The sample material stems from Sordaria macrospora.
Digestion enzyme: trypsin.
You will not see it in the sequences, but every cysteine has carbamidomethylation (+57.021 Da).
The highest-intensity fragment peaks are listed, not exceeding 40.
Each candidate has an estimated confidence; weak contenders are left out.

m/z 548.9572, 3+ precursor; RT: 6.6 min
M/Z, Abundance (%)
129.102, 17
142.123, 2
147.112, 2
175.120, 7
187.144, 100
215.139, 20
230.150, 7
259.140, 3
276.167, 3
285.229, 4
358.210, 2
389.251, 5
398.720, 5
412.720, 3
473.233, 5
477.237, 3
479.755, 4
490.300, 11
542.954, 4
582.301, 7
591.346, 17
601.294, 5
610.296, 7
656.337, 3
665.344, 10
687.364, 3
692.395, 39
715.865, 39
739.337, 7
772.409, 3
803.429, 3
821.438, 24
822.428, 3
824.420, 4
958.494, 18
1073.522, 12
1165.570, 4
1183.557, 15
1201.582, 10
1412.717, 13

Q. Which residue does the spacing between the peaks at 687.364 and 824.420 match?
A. They sit 137.056 apart, and that matches histidine (H) (residue mass 137.059).

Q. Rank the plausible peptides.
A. TLTKQDHETTTLTR
Probability correct: 0.99

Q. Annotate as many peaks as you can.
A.
  175.12 y1
  187.14 a2
  215.14 b2
  230.15 int. TK
  259.14 y2-NH3
  276.17 y2
  358.21 int. TKQ
  389.25 y3
  412.72 b7 2+
  473.23 int. TKQD
  477.24 b8 2+
  479.76 y8 2+
  490.30 y4
  542.95 parent-H2O 3+
  591.35 y5
  601.29 y10 2+
  656.34 y11-H2O 2+
  665.34 y11 2+
  687.36 b6
  692.40 y6
  715.87 y12 2+
  772.41 y13 2+
  803.43 y7-H2O
  821.44 y7
  824.42 b7
  958.49 y8
  1073.52 y9
  1201.58 y10
  1412.72 y12-H2O

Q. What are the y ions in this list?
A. y1, y2, y3, y4, y5, y6, y7, y8, y9, y10, y11, y12 and y13.

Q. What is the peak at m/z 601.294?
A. m/z: 601.294 | Ion: y10 2+ | Description: the last 10 residues (QDHETTTLTR), charge 2+

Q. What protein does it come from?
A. SKT5 protein (SMACR_03533, A0A8S9A2K7), residues 468 to 481.

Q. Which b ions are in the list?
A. b2, b6, b7 and b8.